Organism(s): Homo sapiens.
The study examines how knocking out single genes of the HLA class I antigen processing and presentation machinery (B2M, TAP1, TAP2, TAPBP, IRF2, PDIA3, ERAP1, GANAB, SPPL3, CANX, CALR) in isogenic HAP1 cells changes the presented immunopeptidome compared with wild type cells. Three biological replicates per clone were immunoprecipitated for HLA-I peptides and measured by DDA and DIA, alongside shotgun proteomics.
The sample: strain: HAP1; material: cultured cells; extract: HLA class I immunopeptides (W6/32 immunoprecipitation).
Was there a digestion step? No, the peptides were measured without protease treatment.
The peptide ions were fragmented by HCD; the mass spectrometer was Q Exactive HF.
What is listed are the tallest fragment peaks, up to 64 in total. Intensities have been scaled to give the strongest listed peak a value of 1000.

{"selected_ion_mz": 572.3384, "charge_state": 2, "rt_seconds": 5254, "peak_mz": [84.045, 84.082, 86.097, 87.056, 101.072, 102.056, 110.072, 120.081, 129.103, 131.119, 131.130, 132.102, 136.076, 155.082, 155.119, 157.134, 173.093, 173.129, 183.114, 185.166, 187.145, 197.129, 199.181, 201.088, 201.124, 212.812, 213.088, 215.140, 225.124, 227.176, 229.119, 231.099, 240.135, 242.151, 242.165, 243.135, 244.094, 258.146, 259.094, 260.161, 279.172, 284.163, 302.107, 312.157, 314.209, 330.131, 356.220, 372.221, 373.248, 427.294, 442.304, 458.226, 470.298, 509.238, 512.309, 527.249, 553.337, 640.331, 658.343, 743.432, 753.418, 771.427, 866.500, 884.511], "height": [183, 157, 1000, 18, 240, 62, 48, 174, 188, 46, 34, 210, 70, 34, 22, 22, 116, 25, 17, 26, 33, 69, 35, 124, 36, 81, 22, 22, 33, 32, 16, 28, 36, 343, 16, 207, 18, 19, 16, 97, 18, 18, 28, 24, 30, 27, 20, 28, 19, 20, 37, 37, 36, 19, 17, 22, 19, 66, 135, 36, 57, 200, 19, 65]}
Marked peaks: 84.05 immonium E-H2O; 84.08 immonium K-NH3; 86.10 immonium L/I; 101.07 immonium Q; 102.06 immonium E; 132.10 y1; 173.09 a2; 173.13 int(SI-CO); 183.11 int(SI-H2O); 199.18 int(II-CO); 201.09 b2; 201.12 int(SI); 227.18 int(II); 231.10 int(EE-CO); 240.14 int(EK-H2O); 242.15 y2-H2O; 243.14 y2-NH3; 258.15 int(EK); 259.09 int(EE); 260.16 y2; 314.21 int(SII); 330.13 b3; 356.22 y3-NH3; 373.25 y3; 427.29 int(SIIL); 442.30 int(KSII); 458.23 b4; 527.25 b5-H2O; 640.33 b6-H2O; 658.34 b6; 743.43 a7; 753.42 b7-H2O; 771.43 b7; 866.50 b8-H2O; 884.51 b8
Suggested sequence: AEEKSIILQL
Posterior probability: 80%
Not ruled out: ETKGELLLQL (confidence 15%)
The evidence is split between these peptides.
Observed mass: 1142.662 Da